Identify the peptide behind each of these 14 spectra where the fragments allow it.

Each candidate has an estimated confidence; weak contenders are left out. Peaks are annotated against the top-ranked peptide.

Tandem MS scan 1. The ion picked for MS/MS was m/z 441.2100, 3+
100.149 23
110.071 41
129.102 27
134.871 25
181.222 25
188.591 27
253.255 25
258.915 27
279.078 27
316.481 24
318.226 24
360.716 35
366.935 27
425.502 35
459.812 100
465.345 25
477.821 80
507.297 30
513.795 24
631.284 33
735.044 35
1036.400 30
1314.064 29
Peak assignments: none
First choice: unassigned

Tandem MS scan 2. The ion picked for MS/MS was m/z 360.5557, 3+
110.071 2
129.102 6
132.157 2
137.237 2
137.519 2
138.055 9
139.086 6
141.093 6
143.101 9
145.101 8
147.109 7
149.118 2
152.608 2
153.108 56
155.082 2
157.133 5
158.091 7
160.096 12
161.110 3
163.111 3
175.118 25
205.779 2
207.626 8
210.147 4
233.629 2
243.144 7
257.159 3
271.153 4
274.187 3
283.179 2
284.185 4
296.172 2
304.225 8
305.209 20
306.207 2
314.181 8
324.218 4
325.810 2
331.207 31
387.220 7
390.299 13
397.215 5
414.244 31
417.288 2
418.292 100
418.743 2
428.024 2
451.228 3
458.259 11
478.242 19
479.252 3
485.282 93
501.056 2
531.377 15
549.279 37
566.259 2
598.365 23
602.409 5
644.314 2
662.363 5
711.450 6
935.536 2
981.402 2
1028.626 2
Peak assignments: 175.118 -> y1 +R | 274.187 -> y2 +V | 331.207 -> y3 +G | 478.242 -> y4 +M(+15.99) | 549.279 -> y5 +A | 662.363 -> y6 +I | 418.292 -> b1 +(+304.21)-L | 531.377 -> b2 +I | 602.409 -> b3 +A | 158.091 -> y1-NH3 | 257.159 -> y2-NH3 | 314.181 -> y3-NH3 | 414.244 -> y4-CH4SO | 485.282 -> y5-CH4SO | 598.365 -> y6-CH4SO | 390.299 -> a1 | 305.209 -> tag ion
First choice: (+304.21)-LIAM(+15.99)GVR, 95%
Molecular formula: C40[13C]7H86N13[15N]O12S
Theoretical neutral mass: 1078.6476 Da
Precursor error: -2.1 ppm
Intensity explained: 64%

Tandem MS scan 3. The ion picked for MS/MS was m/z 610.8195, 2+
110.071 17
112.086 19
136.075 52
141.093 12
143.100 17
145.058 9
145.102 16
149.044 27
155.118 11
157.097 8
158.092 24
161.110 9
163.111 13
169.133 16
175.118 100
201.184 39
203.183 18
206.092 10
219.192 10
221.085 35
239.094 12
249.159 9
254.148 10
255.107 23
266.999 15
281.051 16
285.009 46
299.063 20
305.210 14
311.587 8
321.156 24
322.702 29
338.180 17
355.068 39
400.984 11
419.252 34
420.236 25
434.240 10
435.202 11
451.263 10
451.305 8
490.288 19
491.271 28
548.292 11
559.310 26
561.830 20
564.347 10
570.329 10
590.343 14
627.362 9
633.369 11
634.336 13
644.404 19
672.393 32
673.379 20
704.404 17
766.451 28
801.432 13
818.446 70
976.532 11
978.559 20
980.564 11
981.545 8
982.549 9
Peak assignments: 175.118 -> y1 +R | 338.180 -> y2 +Y | 451.263 -> y3 +L | 564.347 -> y4 +I | 419.252 -> b1 +(+304.21)-N | 490.288 -> b2 +A | 158.092 -> y1-NH3 | 321.156 -> y2-NH3 | 434.240 -> y3-NH3 | 633.369 -> y5-H3PO4 | 704.404 -> y6-H3PO4 | 559.310 -> b3-H3PO4 | 672.393 -> b4-H3PO4 | 561.830 -> precursor-H3PO4++ | 112.086 -> immonium R-NH3 | 136.075 -> immonium Y | 305.210 -> tag ion
First choice: (+304.21)-NAS(+79.97)ILYR, 95%
Molecular formula: C44[13C]7H86N14[15N]O17P
Theoretical neutral mass: 1219.6269 Da
Precursor error: -2.0 ppm
Intensity explained: 34%

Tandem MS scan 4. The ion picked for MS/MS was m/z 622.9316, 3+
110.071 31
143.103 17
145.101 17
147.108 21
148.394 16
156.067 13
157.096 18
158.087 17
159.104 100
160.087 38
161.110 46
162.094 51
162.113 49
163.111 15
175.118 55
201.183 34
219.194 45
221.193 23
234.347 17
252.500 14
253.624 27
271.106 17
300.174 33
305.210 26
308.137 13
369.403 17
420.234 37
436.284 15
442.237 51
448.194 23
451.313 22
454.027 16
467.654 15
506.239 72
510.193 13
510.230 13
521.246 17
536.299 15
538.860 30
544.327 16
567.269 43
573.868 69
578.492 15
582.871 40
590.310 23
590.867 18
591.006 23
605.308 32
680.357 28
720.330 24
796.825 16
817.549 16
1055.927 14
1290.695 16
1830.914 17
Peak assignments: 175.118 -> y1 +R | 506.239 -> y4 +PM(+15.99)S | 253.624 -> y4++ | 605.308 -> y5 +V | 720.330 -> y6 +D | 420.234 -> b1 +(+304.21)-D | 567.269 -> b2 +M(+15.99) | 680.357 -> b3 +I | 442.237 -> y4-CH4SO | 305.210 -> tag ion
First choice: (+304.21)-DM(+15.99)IGS(+79.97)NEDVPM(+15.99)SR, 85%
Molecular formula: C64[13C]7H120N20[15N]O31PS2
Theoretical neutral mass: 1865.7843 Da
Precursor error: -6.1 ppm
Intensity explained: 26%

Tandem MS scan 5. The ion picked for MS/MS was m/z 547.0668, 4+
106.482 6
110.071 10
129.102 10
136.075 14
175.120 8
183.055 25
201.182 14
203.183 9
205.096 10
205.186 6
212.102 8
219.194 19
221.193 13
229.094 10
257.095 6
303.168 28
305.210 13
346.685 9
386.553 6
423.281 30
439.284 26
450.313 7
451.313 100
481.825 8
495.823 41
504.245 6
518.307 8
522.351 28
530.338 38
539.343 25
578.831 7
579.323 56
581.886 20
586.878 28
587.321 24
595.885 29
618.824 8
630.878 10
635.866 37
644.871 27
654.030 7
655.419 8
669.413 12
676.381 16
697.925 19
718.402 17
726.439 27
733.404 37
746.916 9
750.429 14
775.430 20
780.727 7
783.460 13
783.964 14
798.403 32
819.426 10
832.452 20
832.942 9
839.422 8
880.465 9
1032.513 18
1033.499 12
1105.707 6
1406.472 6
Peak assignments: 451.313 -> y1 +K(+304.21) | 522.351 -> y2 +A | 750.429 -> y5 +GGN | 644.871 -> b6++ | 718.402 -> b7++ +F | 746.916 -> b8++ +G | 775.430 -> b9++ +G | 832.452 -> b10++ +N | 676.381 -> y4-NH3 | 733.404 -> y5-NH3 | 880.465 -> y6-NH3 | 439.284 -> b3-H3PO4++ | 495.823 -> b4-H3PO4++ | 539.343 -> b5-H3PO4++ | 579.323 -> b5-H2O++ | 595.885 -> b6-H3PO4++ | 635.866 -> b6-H2O++ | 669.413 -> b7-H3PO4++ | 697.925 -> b8-H3PO4++ | 726.439 -> b9-H3PO4++ | 783.460 -> b10-H3PO4++ | 205.096 -> internal FG | 305.210 -> tag ion | 783.964 -> b10-H3PO4++ isotope
First choice: (+304.21)-K(+304.21)GT(+79.97)ISLFGGNAK(+304.21), 98%
Molecular formula: C74[13C]21H162N24[15N]3O28P
Theoretical neutral mass: 2184.2436 Da
Precursor error: -2.5 ppm
Intensity explained: 55%

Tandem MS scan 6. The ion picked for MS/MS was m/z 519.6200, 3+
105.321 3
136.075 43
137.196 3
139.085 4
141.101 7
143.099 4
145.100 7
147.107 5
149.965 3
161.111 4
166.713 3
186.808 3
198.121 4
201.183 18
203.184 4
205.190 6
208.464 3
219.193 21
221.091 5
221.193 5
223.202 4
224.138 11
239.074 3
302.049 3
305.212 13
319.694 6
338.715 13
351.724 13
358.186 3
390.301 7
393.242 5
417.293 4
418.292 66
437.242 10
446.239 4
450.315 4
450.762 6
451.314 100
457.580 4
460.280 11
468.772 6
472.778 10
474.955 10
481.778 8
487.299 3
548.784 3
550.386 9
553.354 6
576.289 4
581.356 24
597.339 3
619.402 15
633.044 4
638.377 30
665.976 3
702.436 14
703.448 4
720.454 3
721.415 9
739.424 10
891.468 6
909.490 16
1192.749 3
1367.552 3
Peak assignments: 451.314 -> y1 +K(+304.21) | 550.386 -> y2 +V | 418.292 -> b1 +(+304.21)-L | 581.356 -> b2 +Y | 638.377 -> b3 +G | 739.424 -> b4 +T | 619.402 -> y3-H3PO4 | 720.454 -> y4-H3PO4 | 721.415 -> b4-H2O | 909.490 -> b6-H3PO4 | 390.301 -> a1 | 221.091 -> internal YG | 136.075 -> immonium Y | 305.212 -> tag ion
First choice: (+304.21)-LYGTTS(+79.97)VK(+304.21), 85%; or (+304.21)-LYGTT(+79.97)SVK(+304.21), 5%
Same sequence; the site is what is uncertain.
Molecular formula: C53[13C]14H114N15[15N]2O22P
Theoretical neutral mass: 1555.8472 Da
Precursor error: -5.8 ppm
Intensity explained: 54%

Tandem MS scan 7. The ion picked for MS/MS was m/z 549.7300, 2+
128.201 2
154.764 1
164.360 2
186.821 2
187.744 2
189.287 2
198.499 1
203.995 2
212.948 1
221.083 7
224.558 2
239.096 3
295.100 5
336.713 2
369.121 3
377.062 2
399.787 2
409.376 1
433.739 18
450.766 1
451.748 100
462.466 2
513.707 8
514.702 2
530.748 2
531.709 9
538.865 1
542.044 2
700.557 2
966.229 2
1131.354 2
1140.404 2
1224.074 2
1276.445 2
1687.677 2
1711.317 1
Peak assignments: none
First choice: no confident match

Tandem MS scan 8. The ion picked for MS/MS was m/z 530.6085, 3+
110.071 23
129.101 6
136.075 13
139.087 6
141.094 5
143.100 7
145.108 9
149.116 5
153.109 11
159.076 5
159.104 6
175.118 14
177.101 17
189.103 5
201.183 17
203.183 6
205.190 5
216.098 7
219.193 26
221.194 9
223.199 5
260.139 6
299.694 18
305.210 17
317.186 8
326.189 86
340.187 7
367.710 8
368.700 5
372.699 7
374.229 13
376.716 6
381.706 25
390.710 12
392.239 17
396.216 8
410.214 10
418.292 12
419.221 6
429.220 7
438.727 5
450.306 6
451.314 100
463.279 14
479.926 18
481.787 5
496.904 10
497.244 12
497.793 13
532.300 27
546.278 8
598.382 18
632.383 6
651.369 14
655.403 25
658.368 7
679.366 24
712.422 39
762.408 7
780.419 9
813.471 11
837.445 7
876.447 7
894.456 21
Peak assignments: 451.314 -> y1 +K(+304.21) | 598.382 -> y2 +F | 299.694 -> y2++ | 655.403 -> y3 +G | 712.422 -> y4 +G | 813.471 -> y5 +T | 392.239 -> b1 +(+304.21)-S | 463.279 -> b2 +A | 532.300 -> b3-H3PO4 | 679.366 -> b4-H3PO4 | 780.419 -> b5-H3PO4 | 894.456 -> b7-H3PO4 | 216.098 -> internal TGG | 305.210 -> tag ion
First choice: (+304.21)-SAS(+79.97)FTGGFK(+304.21), 98%
Molecular formula: C55[13C]14H109N16[15N]2O22P
Theoretical neutral mass: 1588.8112 Da
Precursor error: -4.7 ppm
Intensity explained: 39%

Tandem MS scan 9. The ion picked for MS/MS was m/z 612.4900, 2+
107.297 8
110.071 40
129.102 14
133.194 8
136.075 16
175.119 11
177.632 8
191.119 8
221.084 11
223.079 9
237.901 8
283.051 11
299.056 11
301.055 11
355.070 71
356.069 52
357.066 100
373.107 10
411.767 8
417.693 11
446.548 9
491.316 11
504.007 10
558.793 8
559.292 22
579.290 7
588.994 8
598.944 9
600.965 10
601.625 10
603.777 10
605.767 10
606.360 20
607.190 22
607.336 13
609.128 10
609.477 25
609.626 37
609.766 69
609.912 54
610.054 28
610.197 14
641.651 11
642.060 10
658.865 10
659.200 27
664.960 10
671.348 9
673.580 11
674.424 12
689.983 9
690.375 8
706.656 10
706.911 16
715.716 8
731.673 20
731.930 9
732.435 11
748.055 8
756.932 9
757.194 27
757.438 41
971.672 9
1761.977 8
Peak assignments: none
First choice: no reliable match

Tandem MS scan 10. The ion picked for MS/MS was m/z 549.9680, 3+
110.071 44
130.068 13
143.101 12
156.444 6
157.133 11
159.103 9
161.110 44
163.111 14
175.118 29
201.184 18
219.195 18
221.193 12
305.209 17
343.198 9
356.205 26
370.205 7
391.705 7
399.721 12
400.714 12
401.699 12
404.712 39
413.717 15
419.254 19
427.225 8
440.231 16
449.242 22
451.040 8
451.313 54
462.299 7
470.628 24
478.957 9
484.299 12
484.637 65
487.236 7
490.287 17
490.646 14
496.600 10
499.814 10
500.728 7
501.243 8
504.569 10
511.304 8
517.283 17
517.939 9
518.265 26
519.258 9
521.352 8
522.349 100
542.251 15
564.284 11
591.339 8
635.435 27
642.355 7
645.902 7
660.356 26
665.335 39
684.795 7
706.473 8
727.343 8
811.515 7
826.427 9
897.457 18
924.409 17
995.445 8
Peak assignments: 451.313 -> y1 +K(+304.21) | 522.349 -> y2 +A | 635.435 -> y3 +I | 706.473 -> y4 +A | 419.254 -> b1 +(+304.21)-N | 490.287 -> b2 +A | 591.339 -> b3 +T | 660.356 -> b4-H3PO4 | 924.409 -> b6-H2O | 995.445 -> b7-H2O | 462.299 -> a2 | 343.198 -> internal SAIA | 305.209 -> tag ion
First choice: (+304.21)-NATS(+79.97)PSAIAK(+304.21), 95%
Molecular formula: C54[13C]14H119N18[15N]2O24P
Theoretical neutral mass: 1646.8854 Da
Precursor error: -2.0 ppm
Intensity explained: 29%

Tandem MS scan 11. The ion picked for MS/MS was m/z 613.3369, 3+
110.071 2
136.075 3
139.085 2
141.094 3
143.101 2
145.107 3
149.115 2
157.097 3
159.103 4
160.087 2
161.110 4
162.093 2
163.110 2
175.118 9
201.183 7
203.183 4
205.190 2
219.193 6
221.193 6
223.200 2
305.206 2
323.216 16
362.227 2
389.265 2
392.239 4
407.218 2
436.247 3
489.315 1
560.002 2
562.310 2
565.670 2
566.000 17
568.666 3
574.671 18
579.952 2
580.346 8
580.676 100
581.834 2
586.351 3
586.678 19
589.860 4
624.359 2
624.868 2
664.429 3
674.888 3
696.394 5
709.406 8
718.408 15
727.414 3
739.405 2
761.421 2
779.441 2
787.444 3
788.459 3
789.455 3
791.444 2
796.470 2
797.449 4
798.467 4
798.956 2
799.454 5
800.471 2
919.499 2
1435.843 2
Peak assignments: 175.118 -> y1 +R | 664.429 -> y3 +GK(+304.21) | 389.265 -> y4++ +I | 489.315 -> y6++ +LS | 589.860 -> y8++ +SN | 392.239 -> b1 +(+304.21)-S | 624.359 -> y9-H3PO4++ | 674.888 -> y10-H3PO4++ | 562.310 -> b3-H3PO4 | 580.676 -> precursor-H3PO4+++ | 919.499 -> precursor++
First choice: (+304.21)-STS(+79.97)SNLSIGK(+304.21)R, 45%; or (+304.21)-ST(+79.97)SSNLSIGK(+304.21)R, 5%
Same sequence; the site is what is uncertain.

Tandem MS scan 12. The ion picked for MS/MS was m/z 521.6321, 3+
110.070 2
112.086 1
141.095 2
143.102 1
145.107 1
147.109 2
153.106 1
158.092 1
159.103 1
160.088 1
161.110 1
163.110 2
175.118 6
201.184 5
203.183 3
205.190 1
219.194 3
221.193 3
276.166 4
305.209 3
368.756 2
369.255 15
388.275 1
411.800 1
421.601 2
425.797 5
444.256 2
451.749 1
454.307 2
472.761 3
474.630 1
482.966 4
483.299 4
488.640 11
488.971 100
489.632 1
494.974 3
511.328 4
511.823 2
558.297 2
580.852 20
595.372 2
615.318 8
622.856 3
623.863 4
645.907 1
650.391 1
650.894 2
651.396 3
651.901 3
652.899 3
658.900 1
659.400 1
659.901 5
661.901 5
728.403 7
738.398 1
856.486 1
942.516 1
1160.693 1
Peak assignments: 175.118 -> y1 +R | 276.166 -> y2 +T | 369.255 -> b1++ +(+304.21)-K(+304.21) | 425.797 -> b2++ +I | 454.307 -> b3++ +G | 511.328 -> b4++ +N | 158.092 -> y1-NH3 | 444.256 -> y4-H3PO4 | 558.297 -> y5-H3PO4 | 615.318 -> y6-H3PO4 | 728.403 -> y7-H3PO4 | 595.372 -> b6-H3PO4++ | 488.971 -> precursor-H3PO4+++ | 112.086 -> immonium R-NH3 | 305.209 -> tag ion
First choice: (+304.21)-K(+304.21)IGNVS(+79.97)TR, 85%
Molecular formula: C50[13C]14H116N19[15N]2O21P
Theoretical neutral mass: 1561.8803 Da
Precursor error: -3.7 ppm
Intensity explained: 56%

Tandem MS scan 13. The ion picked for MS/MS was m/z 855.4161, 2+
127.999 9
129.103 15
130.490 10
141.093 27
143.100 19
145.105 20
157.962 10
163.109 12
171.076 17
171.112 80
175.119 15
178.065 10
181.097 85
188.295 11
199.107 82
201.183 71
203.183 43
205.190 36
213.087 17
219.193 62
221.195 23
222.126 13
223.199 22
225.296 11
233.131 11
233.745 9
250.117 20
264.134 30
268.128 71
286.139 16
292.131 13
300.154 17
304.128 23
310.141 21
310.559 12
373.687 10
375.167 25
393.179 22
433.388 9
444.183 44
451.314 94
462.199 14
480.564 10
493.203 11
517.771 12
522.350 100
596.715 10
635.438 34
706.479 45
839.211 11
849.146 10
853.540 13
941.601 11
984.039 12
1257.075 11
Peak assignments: 451.314 -> y1 +K(+304.21) | 522.350 -> y2 +A | 635.438 -> y3 +L | 706.479 -> y4 +A | 853.540 -> y5 +F | 213.087 -> b2-H3PO4 | 310.141 -> b3-H3PO4 | 268.128 -> internal PTS-H2O | 286.139 -> internal PTS
First choice: (+42.01)-ST(+79.97)PTSSSSFALAK(+304.21), 40%; or (+42.01)-S(+79.97)TPTSSSSFALAK(+304.21), 20%; or (+42.01)-STPTSSS(+79.97)SFALAK(+304.21), 10%; or (+42.01)-STPTSS(+79.97)SSFALAK(+304.21), 10%
Same sequence; the site is what is uncertain.

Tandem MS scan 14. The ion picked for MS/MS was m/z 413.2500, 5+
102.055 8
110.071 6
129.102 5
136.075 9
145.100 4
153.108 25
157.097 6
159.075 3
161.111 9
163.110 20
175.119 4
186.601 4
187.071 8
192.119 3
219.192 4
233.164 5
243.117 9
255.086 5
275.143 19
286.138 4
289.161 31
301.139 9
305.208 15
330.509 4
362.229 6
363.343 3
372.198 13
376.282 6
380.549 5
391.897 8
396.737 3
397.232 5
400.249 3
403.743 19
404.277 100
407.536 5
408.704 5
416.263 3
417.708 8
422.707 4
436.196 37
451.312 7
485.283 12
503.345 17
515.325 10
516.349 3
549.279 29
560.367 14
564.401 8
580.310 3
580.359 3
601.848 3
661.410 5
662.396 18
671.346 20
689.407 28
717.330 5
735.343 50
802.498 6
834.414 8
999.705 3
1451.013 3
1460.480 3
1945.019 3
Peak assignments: none
First choice: no confident match

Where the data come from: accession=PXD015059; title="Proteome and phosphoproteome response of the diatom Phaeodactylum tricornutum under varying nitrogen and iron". The sample derives from Phaeodactylum tricornutum. Enzyme: trypsin. Recorded on LTQ Orbitrap Velos.